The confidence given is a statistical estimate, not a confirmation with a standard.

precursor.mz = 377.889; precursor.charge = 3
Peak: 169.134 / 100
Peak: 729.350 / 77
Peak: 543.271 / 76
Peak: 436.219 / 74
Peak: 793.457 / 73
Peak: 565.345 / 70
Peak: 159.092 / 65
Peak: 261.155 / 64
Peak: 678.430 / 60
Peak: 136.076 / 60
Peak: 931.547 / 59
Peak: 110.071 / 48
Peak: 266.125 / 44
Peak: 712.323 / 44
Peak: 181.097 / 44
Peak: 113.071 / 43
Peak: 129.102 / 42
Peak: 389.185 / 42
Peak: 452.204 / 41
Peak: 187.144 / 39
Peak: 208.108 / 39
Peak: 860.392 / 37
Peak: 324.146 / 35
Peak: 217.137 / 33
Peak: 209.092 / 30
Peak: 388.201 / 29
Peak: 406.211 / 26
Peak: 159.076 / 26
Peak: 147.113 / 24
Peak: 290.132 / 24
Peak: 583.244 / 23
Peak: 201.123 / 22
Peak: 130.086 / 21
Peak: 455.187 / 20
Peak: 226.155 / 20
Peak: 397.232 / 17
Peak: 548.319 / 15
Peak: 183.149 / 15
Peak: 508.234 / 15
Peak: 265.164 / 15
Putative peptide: QPIDLVRKY (90%)
Modified residues: none | Formula: C52H86N14O14 | Calculated monoisotopic mass: 1130.6448 Da | Share of listed intensity explained: 27% | Bond coverage: 3 of 8 | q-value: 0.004
Marked peaks: 136.076 imm. Y, 208.108 b2-H2O+, 209.092 b2-NH3+, 397.232 y6++, 436.219 b4-H2O+, 548.319 y4-NH3+, 565.345 y4+, 678.430 y5+, 793.457 y6+

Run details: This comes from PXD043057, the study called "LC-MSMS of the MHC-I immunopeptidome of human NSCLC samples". Sample species: Homo sapiens. The samples were not digested with a protease. The instrument in this experiment was orbitrap.